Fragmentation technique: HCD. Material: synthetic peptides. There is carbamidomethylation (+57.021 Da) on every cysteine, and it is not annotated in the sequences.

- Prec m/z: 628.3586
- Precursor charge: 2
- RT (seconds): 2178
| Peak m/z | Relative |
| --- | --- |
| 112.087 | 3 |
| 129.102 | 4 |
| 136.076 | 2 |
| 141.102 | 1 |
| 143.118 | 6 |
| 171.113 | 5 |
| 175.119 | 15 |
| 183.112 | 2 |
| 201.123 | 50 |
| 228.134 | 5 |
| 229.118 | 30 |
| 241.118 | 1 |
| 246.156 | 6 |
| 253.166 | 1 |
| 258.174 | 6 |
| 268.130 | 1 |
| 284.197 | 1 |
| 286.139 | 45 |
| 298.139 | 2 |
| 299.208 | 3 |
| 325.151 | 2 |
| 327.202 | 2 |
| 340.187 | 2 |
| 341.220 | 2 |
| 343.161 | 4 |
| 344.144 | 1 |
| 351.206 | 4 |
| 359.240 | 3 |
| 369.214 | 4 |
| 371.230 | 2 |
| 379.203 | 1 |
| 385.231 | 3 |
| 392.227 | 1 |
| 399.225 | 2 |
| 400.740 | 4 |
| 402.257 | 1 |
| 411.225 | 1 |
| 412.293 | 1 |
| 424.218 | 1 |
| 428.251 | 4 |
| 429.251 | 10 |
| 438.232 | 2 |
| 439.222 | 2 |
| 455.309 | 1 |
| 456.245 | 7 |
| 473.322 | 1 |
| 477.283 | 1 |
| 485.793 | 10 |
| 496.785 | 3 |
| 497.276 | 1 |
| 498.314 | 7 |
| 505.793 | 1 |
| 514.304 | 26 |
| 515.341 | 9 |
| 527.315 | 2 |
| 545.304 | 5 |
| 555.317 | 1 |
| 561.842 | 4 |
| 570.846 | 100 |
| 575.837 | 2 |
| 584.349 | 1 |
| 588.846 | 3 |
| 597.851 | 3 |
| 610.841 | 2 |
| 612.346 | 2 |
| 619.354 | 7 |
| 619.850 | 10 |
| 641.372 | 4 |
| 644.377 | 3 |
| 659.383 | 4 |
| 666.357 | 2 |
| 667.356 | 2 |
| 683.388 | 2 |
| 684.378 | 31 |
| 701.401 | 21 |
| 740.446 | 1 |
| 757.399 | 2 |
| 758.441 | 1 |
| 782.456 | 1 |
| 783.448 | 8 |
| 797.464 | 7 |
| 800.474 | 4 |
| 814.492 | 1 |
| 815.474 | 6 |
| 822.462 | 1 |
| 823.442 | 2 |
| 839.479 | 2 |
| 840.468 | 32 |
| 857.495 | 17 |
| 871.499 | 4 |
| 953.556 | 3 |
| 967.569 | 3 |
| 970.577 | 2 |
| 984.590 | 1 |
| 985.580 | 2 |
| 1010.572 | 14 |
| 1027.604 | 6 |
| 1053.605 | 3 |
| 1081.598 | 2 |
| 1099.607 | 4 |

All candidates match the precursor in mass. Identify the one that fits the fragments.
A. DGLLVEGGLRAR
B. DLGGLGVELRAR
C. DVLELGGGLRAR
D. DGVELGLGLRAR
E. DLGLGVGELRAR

DLGLGVGELRAR, listed as E.

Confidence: firm, 99%
Annotation: 112.087: immonium R-NH3; 143.118: int(LG-CO); 171.113: int(LG); 175.119: y1; 201.123: a2; 228.134: int(GLG); 229.118: b2; 246.156: y2; 268.130: b3-H2O; 284.197: int(LGL); 286.139: b3; 327.202: int(GLGV); 341.220: int(LGLG); 343.161: int(GVGE); 351.206: y6 2+; 371.230: a4; 385.231: y3-NH3; 392.227: y7-NH3 2+; 399.225: b4; 400.740: y7 2+; 402.257: y3; 428.251: a5; 429.251: y8 2+; 438.232: b5-H2O; 456.245: b5; 477.283: y9-NH3 2+; 485.793: y9 2+; 496.785: b10-H2O 2+; 497.276: b10-NH3 2+; 498.314: y4-NH3; 514.304: y10 2+; 515.341: y4; 527.315: a6; 555.317: b6; 561.842: y11-H2O 2+; 570.846: y11 2+; 619.354: p-H2O 2+; 619.850: p-NH3 2+; 644.377: y5; 683.388: y6-H2O; 684.378: y6-NH3; 701.401: y6; 782.456: y7-H2O; 783.448: y7-NH3; 800.474: y7; 839.479: y8-H2O; 840.468: y8-NH3; 857.495: y8; 953.556: y9-NH3; 970.577: y9; 1010.572: b10; 1027.604: y10; 1053.605: a11; 1081.598: b11